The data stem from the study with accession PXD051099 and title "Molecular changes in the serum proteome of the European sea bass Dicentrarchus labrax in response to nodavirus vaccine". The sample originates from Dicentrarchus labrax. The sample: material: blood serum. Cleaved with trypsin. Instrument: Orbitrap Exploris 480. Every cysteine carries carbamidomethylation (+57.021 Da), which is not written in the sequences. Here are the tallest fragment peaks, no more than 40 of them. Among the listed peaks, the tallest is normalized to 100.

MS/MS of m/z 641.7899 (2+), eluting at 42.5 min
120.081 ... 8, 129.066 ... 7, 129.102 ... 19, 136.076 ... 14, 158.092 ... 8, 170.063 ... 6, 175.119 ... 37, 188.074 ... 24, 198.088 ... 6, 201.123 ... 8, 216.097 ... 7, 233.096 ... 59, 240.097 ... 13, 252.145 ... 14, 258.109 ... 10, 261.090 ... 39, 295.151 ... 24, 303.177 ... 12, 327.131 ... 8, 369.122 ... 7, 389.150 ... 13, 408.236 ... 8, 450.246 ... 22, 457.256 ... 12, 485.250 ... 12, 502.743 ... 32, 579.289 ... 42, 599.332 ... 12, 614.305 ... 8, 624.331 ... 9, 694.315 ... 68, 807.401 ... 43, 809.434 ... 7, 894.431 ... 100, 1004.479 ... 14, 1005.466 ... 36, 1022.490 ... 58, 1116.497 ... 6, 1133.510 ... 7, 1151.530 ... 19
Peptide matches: {"MEQSLDEFQR": 0.99}
PTMs: none; Calculated monoisotopic mass: 1281.5660 Da; Intensity explained: 76%; Cleavages seen: 9 of 9; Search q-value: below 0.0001
Ions assigned: 175.119 is y(1), 303.177 is y(2), 450.246 is y(3), 579.289 is y(4), 694.315 is y(5), 807.401 is y(6), 894.431 is y(7), 1022.490 is y(8), 1151.530 is y(9), 261.090 is b(2), 389.150 is b(3), 158.092 is y(1)-NH3, 1004.479 is y(8)-H2O, 1005.466 is y(8)-NH3, 502.743 is y(8)-H2O 2+, 233.096 is a(2), 198.088 is internal QS-H2O, 201.123 is internal SL, 216.097 is internal QS, 240.097 is internal EQ-H2O, 258.109 is internal EQ, 120.081 is imm(F)